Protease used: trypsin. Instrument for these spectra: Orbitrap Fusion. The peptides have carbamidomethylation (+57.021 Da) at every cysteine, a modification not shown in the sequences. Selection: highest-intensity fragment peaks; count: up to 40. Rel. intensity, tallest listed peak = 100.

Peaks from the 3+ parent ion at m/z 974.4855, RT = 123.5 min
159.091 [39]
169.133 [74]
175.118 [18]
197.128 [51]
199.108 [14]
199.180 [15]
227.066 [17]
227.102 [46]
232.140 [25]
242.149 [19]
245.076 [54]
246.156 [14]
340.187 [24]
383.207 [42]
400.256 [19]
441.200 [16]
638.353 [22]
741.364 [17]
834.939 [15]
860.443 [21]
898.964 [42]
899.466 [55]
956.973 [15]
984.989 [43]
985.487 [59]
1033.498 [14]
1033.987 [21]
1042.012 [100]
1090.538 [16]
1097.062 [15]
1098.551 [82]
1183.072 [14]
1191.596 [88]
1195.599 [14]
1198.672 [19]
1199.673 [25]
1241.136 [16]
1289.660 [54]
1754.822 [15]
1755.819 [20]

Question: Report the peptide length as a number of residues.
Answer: 25 amino acid residues.

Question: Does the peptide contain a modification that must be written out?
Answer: None to report.

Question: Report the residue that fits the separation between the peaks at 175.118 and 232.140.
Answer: Peak-to-peak difference 57.022; matches glycine (G), residue mass 57.021.

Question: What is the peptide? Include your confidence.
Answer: EDVPVWLNGDQTQVQALMRPWPEGR
Reliability: very high
Runners-up: none

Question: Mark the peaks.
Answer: 175.118 -> y1, 232.140 -> y2, 741.364 -> y6, 834.939 -> y14^2, 898.964 -> y15^2, 984.989 -> y17^2, 1042.012 -> y18^2, 1098.551 -> y19^2, 1191.596 -> y20^2, 1241.136 -> y21^2, 1289.660 -> y22^2, 245.076 -> b2, 441.200 -> b4, 1195.599 -> y10-NH3, 1033.498 -> y18-NH3^2, 1183.072 -> y20-NH3^2, 227.066 -> b2-H2O, 169.133 -> VP-CO internal, 197.128 -> VP internal, 199.108 -> PE-CO internal, 227.102 -> PE internal, 383.207 -> PVW internal, 159.091 -> immonium W, 899.466 -> y15^2 M+1, 985.487 -> y17^2 M+1

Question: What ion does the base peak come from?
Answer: That peak, m/z 1042.012, is y18^2: the last 18 residues (NGDQTQVQALMRPWPEGR), charge 2+.

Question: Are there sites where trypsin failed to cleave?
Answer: The peptide contains none.

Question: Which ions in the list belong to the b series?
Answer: b2 and b4.